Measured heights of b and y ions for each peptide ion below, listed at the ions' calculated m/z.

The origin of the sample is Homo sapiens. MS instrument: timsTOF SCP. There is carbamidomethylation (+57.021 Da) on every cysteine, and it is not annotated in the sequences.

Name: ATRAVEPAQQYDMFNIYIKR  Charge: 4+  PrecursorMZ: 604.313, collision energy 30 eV
499.299|1000 "b(5)"; 796.431|981 "b(8)"; 628.341|963 "b(6)"; 416.298|833 "y(3)"; 542.802|556 "y(8)++"
681.847|556 "y(10)++"; 579.361|481 "y(4)"

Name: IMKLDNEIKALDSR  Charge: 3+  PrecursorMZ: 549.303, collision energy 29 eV
561.299|1000 "y(5)"; 262.151|961 "y(2)"; 523.285|865 "y(9)++"; 689.394|723 "y(6)"; 701.388|671 "y(12)++"
345.201|619 "y(6)++"; 543.305|574 "b(9)++"; 637.341|568 "y(11)++"; 844.423|516 "b(7)"; 401.743|484 "y(7)++"
580.799|478 "y(10)++"; 245.132|381 "b(2)"; 377.178|368 "y(3)"; 766.909|368 "y(13)++"; 1045.564|368 "y(9)"
692.879|329 "b(12)++"; 490.262|323 "y(4)"; 486.311|284 "b(4)"; 957.507|232 "b(8)"; 931.521|206 "y(8)"
1273.675|206 "y(11)"; 802.478|142 "y(7)"; 1160.591|135 "y(10)"

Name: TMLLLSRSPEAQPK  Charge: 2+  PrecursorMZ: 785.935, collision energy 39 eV
244.166|1000 "y(2)"; 572.348|962 "b(5)"; 372.224|684 "y(3)"; 902.513|684 "b(8)"; 1128.608|671 "b(10)"
346.180|633 "b(3)"; 443.261|633 "y(4)"; 1327.704|468 "b(12)"; 1112.606|367 "y(10)"; 233.095|316 "b(2)"
815.481|266 "b(7)"; 999.522|253 "y(9)"

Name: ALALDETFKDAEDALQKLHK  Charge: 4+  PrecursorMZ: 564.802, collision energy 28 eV
419.269|1000 "y(7)++"; 771.917|750 "y(13)++"; 822.441|648 "y(14)++"; 952.557|636 "y(8)"; 766.493|625 "y(6)"
698.383|614 "y(12)++"; 495.269|557 "b(9)++"; 653.409|489 "y(5)"; 944.476|364 "y(16)++"; 837.531|239 "y(7)"
284.172|227 "y(2)"; 525.351|227 "y(4)"

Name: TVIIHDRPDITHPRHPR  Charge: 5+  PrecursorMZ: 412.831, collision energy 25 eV
507.291|1000 "y(8)++"; 450.749|381 "y(7)++"; 331.696|355 "y(5)++"; 409.231|351 "y(3)"; 613.331|338 "y(10)++"
272.172|316 "y(2)"; 564.805|312 "y(9)++"; 400.225|277 "y(6)++"; 565.332|277 "y(4)"; 817.425|208 "y(13)++"
524.283|173 "b(9)++"; 662.385|121 "y(5)"

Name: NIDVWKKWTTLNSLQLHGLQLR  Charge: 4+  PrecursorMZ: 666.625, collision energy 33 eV
586.367|1000 "y(5)"; 288.203|959 "y(2)"; 964.569|766 "y(8)"; 362.217|686 "y(6)++"; 797.457|686 "y(14)++"
696.410|605 "y(12)++"; 442.230|597 "b(4)"; 529.346|589 "y(4)"; 535.793|532 "b(8)++"; 1111.631|516 "y(18)++"
693.382|500 "b(11)++"; 639.867|492 "y(11)++"; 1018.592|476 "y(17)++"; 582.846|460 "y(10)++"; 746.933|452 "y(13)++"
586.317|419 "b(9)++"; 1164.685|419 "y(10)"; 723.426|355 "y(6)"; 418.759|298 "y(7)++"; 416.262|266 "y(3)"
836.510|226 "y(7)"; 1218.679|226 "y(20)++"; 343.161|210 "b(3)"; 539.330|194 "y(9)++"; 884.499|177 "b(7)"
954.544|161 "y(16)++"; 636.840|73 "b(10)++"